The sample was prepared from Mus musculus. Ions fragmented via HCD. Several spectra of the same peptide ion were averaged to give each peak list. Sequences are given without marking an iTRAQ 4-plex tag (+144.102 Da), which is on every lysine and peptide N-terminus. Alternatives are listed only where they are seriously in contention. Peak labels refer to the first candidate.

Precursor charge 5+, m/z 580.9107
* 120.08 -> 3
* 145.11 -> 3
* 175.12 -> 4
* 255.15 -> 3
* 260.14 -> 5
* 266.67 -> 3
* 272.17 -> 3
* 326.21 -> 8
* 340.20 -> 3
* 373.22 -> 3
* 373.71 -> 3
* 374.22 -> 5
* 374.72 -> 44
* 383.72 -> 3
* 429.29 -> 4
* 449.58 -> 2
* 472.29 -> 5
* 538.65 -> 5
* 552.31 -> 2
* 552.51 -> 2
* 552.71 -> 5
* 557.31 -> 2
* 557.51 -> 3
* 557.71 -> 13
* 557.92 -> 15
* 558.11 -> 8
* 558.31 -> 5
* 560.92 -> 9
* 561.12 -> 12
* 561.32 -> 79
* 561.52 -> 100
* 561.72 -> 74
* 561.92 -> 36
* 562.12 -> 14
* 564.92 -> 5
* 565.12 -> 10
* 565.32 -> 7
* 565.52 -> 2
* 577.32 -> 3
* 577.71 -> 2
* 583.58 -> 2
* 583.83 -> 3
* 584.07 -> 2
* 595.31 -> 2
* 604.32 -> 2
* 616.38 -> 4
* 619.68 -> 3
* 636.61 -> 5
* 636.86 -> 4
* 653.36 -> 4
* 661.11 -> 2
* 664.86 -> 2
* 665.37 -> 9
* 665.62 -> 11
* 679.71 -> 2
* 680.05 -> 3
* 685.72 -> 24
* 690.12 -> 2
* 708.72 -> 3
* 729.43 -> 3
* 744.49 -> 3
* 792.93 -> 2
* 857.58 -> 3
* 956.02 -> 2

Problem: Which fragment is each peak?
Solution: y1+ at 175.12; y2+ at 272.17; y3+ at 373.22; y4+ at 472.29; y5+ at 744.49; y6+ at 857.58; y6++ at 429.29; y10++ at 616.38; y12++ at 729.43; y13+++ at 538.65; y15+++ at 619.68; y16+++ at 653.36; y17+++ at 685.72; b1+ at 260.14; b2++ at 266.67; b3++ at 340.20; y2-NH3+ at 255.15; b4-H3PO4++ at 374.72; b8-H3PO4++ at 595.31; precursor-H3PO4^5 at 561.32; F immonium at 120.08; intact tag at 145.11; precursor-H3PO4^5 13C at 561.52; precursor-H3PO4^5 13C2 at 561.72; precursor-H3PO4^5 13C3 at 561.92

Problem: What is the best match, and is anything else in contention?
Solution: DKFS[Phospho]PTQDRPESSTVLKVTPR
ID confidence: 0.90
Runners-up: DKFSPT[Phospho]QDRPESSTVLKVTPR (prob. 0.05)
Positional isomers that this scan does not fully resolve.

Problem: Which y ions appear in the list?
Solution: y1, y2, y3, y4, y5, y6, y10, y12, y13, y15, y16 and y17.

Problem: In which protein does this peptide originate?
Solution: Serine/arginine repetitive matrix protein 2 (Srrm2, Q8BTI8), residues 1148 to 1168.